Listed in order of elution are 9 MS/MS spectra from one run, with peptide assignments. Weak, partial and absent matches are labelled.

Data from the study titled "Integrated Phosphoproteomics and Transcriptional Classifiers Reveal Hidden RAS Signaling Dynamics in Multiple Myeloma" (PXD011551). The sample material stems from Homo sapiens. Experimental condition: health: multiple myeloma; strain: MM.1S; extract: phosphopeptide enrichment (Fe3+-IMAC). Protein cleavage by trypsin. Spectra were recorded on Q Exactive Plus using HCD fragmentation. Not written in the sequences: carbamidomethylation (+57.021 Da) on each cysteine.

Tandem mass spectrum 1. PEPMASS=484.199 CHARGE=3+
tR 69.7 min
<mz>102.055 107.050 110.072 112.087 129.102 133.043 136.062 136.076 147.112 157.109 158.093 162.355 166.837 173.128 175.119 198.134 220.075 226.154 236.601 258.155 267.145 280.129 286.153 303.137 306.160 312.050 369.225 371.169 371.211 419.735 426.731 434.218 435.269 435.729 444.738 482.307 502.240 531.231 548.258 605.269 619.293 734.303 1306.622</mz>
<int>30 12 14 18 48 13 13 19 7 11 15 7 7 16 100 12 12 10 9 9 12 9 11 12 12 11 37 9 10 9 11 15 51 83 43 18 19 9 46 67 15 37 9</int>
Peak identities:
mz,ion
102.06,immonium E
112.09,immonium R-NH3
136.08,immonium Y
157.11,y1-H2O
158.09,y1-NH3
175.12,y1
258.16,b2
303.14,b5-H3PO4^2
306.16,y2
434.22,y3
531.23,y4-NH3
548.26,y4
605.27,b5-H3PO4
619.29,y5
734.30,b6-H3PO4
What it could be:
1) RTYS(+79.97)DEANQMR (confidence 95%)
Modified residues: phosphorylation on S4
Calculated monoisotopic mass: 1449.5708 Da
Bonds covered: 6 of 10
Protein match: Rab11 family-interacting protein 5 (RAB11FIP5, Q9BXF6)
Order taken from the database: R1-T2, Y3-E6

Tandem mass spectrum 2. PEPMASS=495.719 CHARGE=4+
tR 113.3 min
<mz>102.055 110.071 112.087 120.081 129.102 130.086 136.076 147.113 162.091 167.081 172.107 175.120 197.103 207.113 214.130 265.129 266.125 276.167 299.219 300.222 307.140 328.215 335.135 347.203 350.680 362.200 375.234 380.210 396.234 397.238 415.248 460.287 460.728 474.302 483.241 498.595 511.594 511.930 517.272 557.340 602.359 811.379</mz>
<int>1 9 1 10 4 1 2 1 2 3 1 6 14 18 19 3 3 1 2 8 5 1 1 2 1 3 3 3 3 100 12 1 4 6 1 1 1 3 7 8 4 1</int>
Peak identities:
mz,ion
110.07,immonium H
112.09,immonium R-NH3
120.08,immonium F
136.08,immonium Y
175.12,y1
207.11,a2
276.17,y2
375.23,y3
460.73,y7^2
474.30,y4
602.36,y5
What it could be:
1) SFGS(+79.97)PNRAYT(+79.97)HQVVTR (confidence 30%)
2) S(+79.97)FGS(+79.97)PNRAYTHQVVTR (confidence 30%)
3) SFGS(+79.97)PNRAY(+79.97)THQVVTR (confidence 15%)
4) S(+79.97)FGSPNRAYT(+79.97)HQVVTR (confidence 10%)
5) anything else (confidence 15%)
Protein match: Cyclin-dependent kinase 7 (CDK7, P50613)

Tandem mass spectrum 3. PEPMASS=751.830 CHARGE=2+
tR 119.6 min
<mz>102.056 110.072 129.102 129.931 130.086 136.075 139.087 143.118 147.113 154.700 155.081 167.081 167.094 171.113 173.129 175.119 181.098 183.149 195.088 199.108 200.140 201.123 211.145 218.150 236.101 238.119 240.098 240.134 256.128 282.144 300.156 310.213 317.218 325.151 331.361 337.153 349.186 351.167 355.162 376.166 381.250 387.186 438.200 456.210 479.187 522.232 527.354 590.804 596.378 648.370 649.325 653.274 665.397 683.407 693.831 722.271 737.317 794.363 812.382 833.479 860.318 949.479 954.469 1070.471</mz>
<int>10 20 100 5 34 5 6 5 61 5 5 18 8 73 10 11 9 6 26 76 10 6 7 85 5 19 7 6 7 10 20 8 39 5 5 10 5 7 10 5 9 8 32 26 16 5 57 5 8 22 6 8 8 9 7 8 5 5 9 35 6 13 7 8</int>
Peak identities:
mz,ion
129.10,y1-H2O
130.09,y1-NH3
147.11,y1
171.11,a2
181.10,b2-H2O
183.15,int PL-CO
199.11,b2
200.14,y2-H2O
201.12,y2-NH3
211.15,int PL
218.15,y2
238.12,int PAS-H2O
256.13,int PAS
282.14,b3-H2O
300.16,b3
310.21,int PLV
317.22,y3
381.25,int PLVA
387.19,b4
456.21,b5-H3PO4
527.35,y5
596.38,y6-H3PO4
683.41,y7-H3PO4
722.27,b7
949.48,y9
What it could be:
1) TPTSS(+79.97)PASS(+79.97)PLVAK (confidence 85%)
2) TPTS(+79.97)SPASS(+79.97)PLVAK (confidence 5%)
3) TPTSS(+79.97)PAS(+79.97)SPLVAK (confidence 5%)
Modified residues: phosphorylation on S5 and phosphorylation on S9
Calculated monoisotopic mass: 1501.6467 Da
Bonds covered: 9 of 13
Protein match: Ribosomal RNA processing protein 1 homolog B (RRP1B, Q14684)
Order taken from the database: T1-P2, P6-A7, S8-S9, P10-L11

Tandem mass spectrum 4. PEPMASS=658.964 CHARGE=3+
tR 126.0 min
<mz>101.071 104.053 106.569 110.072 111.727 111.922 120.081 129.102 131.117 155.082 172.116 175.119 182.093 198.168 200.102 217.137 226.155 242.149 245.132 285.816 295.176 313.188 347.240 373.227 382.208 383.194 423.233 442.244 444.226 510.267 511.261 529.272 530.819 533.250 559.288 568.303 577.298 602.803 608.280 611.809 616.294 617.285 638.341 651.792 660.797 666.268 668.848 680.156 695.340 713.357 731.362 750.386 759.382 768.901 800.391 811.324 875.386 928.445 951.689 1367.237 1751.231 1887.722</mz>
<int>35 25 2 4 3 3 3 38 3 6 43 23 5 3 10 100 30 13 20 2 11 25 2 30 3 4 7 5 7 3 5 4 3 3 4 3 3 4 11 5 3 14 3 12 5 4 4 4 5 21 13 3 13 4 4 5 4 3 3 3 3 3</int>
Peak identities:
mz,ion
101.07,immonium Q
104.05,immonium M
175.12,y1
200.10,int QA
217.14,a2
226.16,int PK
242.15,int LQ
245.13,b2
313.19,int LQA
373.23,y3
442.24,y4-H3PO4
444.23,b4
529.27,y5-H3PO4
577.30,y11-H3PO4^2
616.29,y6-H3PO4
617.29,y11-H2O^2
660.80,y12-H3PO4^2
713.36,y7-H3PO4
800.39,y8-H3PO4
811.32,y7
928.45,y9-H3PO4
What it could be:
1) MLQAIS(+79.97)PKQSPSSS(+79.97)PTR (confidence 60%)
2) MLQAISPKQS(+79.97)PSSS(+79.97)PTR (confidence 20%)
3) MLQAIS(+79.97)PKQSPSSSPT(+79.97)R (confidence 10%)
Protein match: Choline-phosphate cytidylyltransferase A (PCYT1A, P49585)

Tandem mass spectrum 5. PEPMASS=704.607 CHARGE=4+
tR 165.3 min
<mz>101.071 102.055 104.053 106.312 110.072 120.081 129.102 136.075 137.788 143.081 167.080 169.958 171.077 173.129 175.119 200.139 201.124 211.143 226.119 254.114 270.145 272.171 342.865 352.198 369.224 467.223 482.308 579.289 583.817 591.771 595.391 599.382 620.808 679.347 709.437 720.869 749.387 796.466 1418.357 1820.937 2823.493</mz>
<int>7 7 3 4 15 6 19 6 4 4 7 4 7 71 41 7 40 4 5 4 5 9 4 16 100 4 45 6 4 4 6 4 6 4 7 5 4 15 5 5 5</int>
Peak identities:
mz,ion
143.08,int AA
173.13,a2
175.12,y1
201.12,b2
211.14,int IP
270.15,b3-H2O
272.17,y2
352.20,y3-NH3
369.22,y3
482.31,y4
595.39,y5
679.35,y27^4
709.44,y6
796.47,y7
What it could be:
1) TVSS(+79.97)PPTSPRPGSAATVSASTSNIIPPR (confidence 30%)
2) TVSSPPTS(+79.97)PRPGSAATVSASTSNIIPPR (confidence 15%)
3) TVS(+79.97)SPPTSPRPGSAATVSASTSNIIPPR (confidence 10%)
4) TVSSPPTSPRPGSAATVS(+79.97)ASTSNIIPPR (confidence 10%)
5) anything else (confidence 35%)

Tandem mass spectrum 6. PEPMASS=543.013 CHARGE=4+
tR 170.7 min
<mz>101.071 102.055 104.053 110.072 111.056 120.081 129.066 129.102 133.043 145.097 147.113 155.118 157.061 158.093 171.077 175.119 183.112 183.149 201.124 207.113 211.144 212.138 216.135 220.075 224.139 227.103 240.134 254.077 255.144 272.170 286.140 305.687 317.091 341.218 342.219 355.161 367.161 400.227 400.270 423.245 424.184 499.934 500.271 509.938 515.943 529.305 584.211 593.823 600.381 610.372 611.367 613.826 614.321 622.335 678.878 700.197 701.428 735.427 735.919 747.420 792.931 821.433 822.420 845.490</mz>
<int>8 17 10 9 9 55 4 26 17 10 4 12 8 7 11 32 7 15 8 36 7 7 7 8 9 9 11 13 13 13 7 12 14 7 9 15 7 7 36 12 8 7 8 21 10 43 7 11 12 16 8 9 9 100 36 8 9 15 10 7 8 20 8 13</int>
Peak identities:
mz,ion
101.07,immonium Q
102.06,immonium E
110.07,immonium H
133.04,a1
158.09,y1-NH3
175.12,y1
183.11,int SL-H2O
183.15,int PL-CO
201.12,int SL
211.14,int PL
255.14,y2-NH3
272.17,y2
286.14,int LGD
305.69,y5^2
317.09,b3-H3PO4
400.23,y3
529.31,y9^2
593.82,y10^2
610.37,y5
613.83,y11-NH3^2
622.34,y11^2
678.88,y12^2
700.20,b6
735.43,y13^2
747.42,y6
792.93,y14^2
821.43,y15^2
What it could be:
1) CS(+79.97)SLGDLLGEGPRHPLQPR (confidence 75%)
2) CSS(+79.97)LGDLLGEGPRHPLQPR (confidence 25%)
Protein match: Pleckstrin homology domain-containing family O member 2 (PLEKHO2, Q8TD55)

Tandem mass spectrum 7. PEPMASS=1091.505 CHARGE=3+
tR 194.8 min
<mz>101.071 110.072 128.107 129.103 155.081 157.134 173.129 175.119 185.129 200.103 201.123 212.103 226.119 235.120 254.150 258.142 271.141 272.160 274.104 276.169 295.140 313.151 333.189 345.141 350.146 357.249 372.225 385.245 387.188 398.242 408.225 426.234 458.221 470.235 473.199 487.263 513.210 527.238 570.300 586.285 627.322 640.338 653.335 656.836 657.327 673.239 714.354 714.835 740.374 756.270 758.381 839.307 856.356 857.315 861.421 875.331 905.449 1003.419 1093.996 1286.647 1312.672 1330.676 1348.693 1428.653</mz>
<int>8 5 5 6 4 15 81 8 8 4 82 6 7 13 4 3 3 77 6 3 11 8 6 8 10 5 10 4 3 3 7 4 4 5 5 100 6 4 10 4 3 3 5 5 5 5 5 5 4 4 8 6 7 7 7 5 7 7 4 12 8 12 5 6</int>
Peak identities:
mz,ion
101.07,immonium Q
110.07,immonium H
155.08,int PG
157.13,int AI-CO
173.13,a2
175.12,y1
185.13,int AI
200.10,int AQ
201.12,b2
212.10,int PGG
235.12,int PH
254.15,b3-H2O
271.14,int AAQ
272.16,b3
274.10,int SDA
276.17,y2
313.15,int TPGG
333.19,y3
345.14,int SDAA
350.15,int PHD
357.25,a4
385.25,b4
387.19,int AISD
426.23,int PGGTL
470.24,y5-NH3
487.26,y5
513.21,int PHDY
570.30,y6-H3PO4
673.24,int PHDYC
714.84,y14^2
758.38,y8-H3PO4
856.36,y8
905.45,y9-H3PO4
1003.42,y9
1330.68,y14-H3PO4
1428.65,y14
What it could be:
1) TVAISDAAQLPHDYCTTPGGTLFSTT(+79.97)PGGTR (confidence 70%)
2) TVAISDAAQLPHDYCTTPGGTLFS(+79.97)TTPGGTR (confidence 15%)
3) anything else (confidence 15%)
Protein match: Eukaryotic translation initiation factor 4E-binding protein 2 (EIF4EBP2, Q13542)

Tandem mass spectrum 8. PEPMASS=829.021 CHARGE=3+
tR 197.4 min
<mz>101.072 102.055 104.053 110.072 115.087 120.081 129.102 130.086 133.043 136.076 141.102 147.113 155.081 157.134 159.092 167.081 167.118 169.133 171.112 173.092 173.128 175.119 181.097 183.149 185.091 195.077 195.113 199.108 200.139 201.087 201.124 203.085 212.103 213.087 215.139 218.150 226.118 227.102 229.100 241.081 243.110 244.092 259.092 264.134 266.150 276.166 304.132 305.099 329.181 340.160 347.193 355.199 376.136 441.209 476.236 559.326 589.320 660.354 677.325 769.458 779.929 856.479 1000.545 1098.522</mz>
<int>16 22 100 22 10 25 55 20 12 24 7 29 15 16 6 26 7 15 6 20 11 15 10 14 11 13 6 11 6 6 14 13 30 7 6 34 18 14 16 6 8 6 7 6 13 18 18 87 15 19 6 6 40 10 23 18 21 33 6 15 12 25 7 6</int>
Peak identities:
mz,ion
101.07,immonium Q
102.06,immonium E
104.05,immonium M
129.10,y1-H2O
130.09,y1-NH3
133.04,immonium C(cam)
147.11,y1
200.14,y2-H2O
201.12,y2-NH3
218.15,y2
304.13,int MAT
305.10,b2
329.18,y3-H2O
340.16,int PNQ
347.19,y3
376.14,b3
441.21,int TPNQ
476.24,y4
589.32,y5
660.35,y6
856.48,y8
What it could be:
1) (+42.01)-MMATPNQTACNAES(+79.97)PVALEEAK (confidence 85%)
2) anything else (confidence 15%)
Modified residues: acetylation on the N-terminus and phosphorylation on S14
Calculated monoisotopic mass: 2484.0372 Da
Bonds covered: 9 of 21
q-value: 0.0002
Protein match: Protein HEXIM2 (HEXIM2, Q96MH2)
Order taken from the database: M1-M2, T4-S14, P15-V16

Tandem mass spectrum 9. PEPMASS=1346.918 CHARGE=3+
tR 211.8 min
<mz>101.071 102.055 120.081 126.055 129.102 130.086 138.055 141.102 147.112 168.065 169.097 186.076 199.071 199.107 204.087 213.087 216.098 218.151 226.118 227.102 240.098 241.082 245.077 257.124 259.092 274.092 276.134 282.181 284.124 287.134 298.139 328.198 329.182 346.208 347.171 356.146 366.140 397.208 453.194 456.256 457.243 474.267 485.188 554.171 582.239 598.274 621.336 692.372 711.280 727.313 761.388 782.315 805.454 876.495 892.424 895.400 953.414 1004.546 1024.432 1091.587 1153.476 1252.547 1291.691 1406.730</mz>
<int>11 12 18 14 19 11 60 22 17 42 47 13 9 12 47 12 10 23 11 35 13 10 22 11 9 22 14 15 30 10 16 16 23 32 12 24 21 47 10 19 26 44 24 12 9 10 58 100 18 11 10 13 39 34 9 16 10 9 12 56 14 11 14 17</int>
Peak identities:
mz,ion
101.07,immonium Q
102.06,immonium E
120.08,immonium F
129.10,y1-H2O
130.09,y1-NH3
141.10,a2
147.11,y1
169.10,b2
199.11,int PE-CO
213.09,int DP
216.10,int SQ
218.15,y2
227.10,int PE
241.08,int EE-H2O
245.08,int ED
257.12,int QQ
259.09,int EE
276.13,int FQ
282.18,int PAL
284.12,int DPA
287.13,int SQA
298.14,b3
328.20,y3-H2O
329.18,y3-NH3
346.21,y3
347.17,int AFQ
356.15,int EPE
397.21,int DPAL
453.19,int PEPE
456.26,y4-H2O
457.24,y4-NH3
474.27,y4
485.19,int EPEE
582.24,int PEPEE
598.27,int PEEEI
621.34,y5
692.37,y6
711.28,int PEPEEE
727.31,int PEEEIE
782.32,b7
805.45,y7
876.50,y8
895.40,b8
1004.55,y9
1024.43,b9
1091.59,y10
1153.48,b10
1252.55,b11
1291.69,y12
1406.73,y13
What it could be:
1) APEPEEEIEEVEES(+79.97)EDEGEDPALDSLSQAIAFQQAK (confidence 98%)
Modified residues: phosphorylation on S14
Calculated monoisotopic mass: 4037.7314 Da
Bonds covered: 19 of 35
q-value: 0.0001
Protein match: Zinc finger CCHC-type and RNA-binding motif-containing protein 1 (ZCRB1, Q8TBF4)
Order taken from the database: A1-P2, P4-E7, E12-L23, S25-L26